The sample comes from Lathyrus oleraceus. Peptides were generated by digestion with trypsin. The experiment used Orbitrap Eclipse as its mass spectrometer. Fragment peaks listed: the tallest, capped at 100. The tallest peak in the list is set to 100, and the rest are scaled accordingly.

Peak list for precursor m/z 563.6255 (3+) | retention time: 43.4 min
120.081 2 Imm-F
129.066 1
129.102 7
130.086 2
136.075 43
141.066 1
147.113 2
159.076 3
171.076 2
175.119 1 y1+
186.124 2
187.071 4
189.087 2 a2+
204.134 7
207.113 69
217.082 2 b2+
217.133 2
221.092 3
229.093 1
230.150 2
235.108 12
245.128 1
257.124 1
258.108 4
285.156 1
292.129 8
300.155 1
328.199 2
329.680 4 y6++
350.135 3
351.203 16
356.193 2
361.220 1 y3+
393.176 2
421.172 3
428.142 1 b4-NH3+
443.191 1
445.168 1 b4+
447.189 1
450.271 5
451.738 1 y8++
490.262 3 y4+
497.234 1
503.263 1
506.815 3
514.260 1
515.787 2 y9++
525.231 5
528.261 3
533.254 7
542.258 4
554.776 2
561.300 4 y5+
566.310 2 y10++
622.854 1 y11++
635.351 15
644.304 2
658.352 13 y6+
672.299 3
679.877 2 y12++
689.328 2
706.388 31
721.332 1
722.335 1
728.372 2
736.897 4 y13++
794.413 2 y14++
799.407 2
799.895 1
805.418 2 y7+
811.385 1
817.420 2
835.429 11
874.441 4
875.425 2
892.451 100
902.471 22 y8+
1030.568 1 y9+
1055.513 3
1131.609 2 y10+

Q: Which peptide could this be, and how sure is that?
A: TDNNITKPFPAEVSR (0.99)

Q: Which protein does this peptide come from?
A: DUF2470 domain-containing protein (KIW84_076826, A0A9D4ZZY9, Pisum sativum), residues 49 to 63.